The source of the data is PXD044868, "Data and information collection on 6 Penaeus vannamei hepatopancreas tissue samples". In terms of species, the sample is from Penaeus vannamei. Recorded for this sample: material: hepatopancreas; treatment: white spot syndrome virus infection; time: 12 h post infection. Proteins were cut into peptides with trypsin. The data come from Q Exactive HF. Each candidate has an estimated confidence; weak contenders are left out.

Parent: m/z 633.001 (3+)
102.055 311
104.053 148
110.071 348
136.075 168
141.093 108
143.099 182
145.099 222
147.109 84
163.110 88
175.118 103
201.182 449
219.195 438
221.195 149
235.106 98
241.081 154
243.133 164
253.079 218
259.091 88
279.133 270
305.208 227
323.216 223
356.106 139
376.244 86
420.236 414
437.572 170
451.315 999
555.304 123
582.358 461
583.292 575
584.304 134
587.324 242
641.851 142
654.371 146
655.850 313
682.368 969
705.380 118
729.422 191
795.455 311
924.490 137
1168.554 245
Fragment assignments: 451.315 -> y(1) +K[iTRAQ8plex], 582.358 -> y(2) +M, 729.422 -> y(3) +F, 420.236 -> b(1) +[iTRAQ8plex]-D, 583.292 -> b(2) +Y, 682.368 -> b(3) +V, 795.455 -> b(4) +I, 924.490 -> b(5) +E, 1168.554 -> b(7) +ED, 555.304 -> a(2), 654.371 -> a(3), 241.081 -> internal EE-H2O, 243.133 -> internal IE, 259.091 -> internal EE, 102.055 -> imm. E, 104.053 -> imm. M, 136.075 -> imm. Y, 305.208 -> whole tag
Candidates:
1. [iTRAQ8plex]-DYVIEEDFMK[iTRAQ8plex]: almost certain
Chemical formula: C72[13C]14H133N17[15N]2O26S
Explained intensity: 57%
Backbone bonds with an ion: 8 of 9
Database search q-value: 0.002
Source protein: Putative 26S protease regulatory subunit 10B (C7M84_019781, A0A423SDT6)
Protein's organism: Penaeus vannamei
Neutral mass: 1895.981 Da
Stretches of unproven order: E6-D7